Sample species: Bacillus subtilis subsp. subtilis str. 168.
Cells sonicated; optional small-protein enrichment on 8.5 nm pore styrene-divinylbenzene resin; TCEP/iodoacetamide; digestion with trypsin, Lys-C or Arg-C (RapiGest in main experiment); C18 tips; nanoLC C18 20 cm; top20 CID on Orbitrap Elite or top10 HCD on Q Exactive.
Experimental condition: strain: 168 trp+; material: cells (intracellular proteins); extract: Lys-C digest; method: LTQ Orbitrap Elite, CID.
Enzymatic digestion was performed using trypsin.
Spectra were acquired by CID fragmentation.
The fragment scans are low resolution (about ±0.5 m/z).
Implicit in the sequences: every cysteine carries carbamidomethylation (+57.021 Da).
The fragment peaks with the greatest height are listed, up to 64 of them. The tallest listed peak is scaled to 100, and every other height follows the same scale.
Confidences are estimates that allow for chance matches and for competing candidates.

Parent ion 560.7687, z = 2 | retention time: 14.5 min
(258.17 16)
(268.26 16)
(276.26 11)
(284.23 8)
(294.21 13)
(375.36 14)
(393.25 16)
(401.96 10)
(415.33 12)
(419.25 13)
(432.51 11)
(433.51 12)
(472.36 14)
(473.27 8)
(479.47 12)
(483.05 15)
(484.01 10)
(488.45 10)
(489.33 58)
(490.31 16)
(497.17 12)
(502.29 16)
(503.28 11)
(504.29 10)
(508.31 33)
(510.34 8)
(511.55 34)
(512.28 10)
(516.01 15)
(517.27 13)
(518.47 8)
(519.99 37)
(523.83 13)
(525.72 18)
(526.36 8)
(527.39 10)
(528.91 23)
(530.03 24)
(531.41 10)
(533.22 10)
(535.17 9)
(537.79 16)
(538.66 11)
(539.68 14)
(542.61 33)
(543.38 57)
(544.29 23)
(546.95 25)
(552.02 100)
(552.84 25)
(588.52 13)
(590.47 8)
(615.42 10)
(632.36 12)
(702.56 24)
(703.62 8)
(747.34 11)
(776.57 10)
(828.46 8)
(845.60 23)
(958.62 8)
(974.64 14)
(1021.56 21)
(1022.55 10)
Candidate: VGDM[+15.9949]NVNVEK
Estimated probability: 99%
Modified residues: oxidation on M4; Chemical formula: C45H77N13O18S; Share of listed intensity explained: 38%; Cleavages seen: 8 of 9; Source protein: Uncharacterized ABC transporter substrate-binding lipoprotein YvrC (yvrC, O34805); Location: 99-108; Observed mass: 1119.523 Da
What each peak is: 276.26 y2; 375.36 y3; 489.33 y4; 588.52 y5; 702.56 y6; 483.05 y8++; 1021.56 y9; 511.55 y9++; 419.25 b4; 533.22 b5; 632.36 b6; 845.60 b8; 974.64 b9; 472.36 y4-NH3; 615.42 b6-NH3; 828.46 b8-NH3; 552.02 p-H2O++; 490.31 y4 13C; 703.62 y6 13C; 1022.55 y9 13C